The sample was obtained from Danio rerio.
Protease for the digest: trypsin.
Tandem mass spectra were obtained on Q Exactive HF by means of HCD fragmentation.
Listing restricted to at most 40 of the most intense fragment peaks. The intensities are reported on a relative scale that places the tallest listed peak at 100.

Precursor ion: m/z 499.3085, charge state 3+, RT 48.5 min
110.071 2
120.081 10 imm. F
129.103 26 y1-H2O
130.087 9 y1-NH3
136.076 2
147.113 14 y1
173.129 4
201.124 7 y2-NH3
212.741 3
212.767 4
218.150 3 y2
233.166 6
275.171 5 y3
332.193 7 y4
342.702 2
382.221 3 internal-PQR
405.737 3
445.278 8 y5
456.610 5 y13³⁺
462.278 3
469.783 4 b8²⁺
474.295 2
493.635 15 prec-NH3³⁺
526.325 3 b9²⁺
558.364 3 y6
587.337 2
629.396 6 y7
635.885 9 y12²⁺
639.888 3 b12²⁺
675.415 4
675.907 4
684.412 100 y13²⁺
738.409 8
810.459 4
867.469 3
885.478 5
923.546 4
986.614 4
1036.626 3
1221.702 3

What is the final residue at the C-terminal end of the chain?
K, lysine.

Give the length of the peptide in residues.
Its length is 14 residues.

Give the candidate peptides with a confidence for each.
1. KPQRPFLAILGGAK - 0.99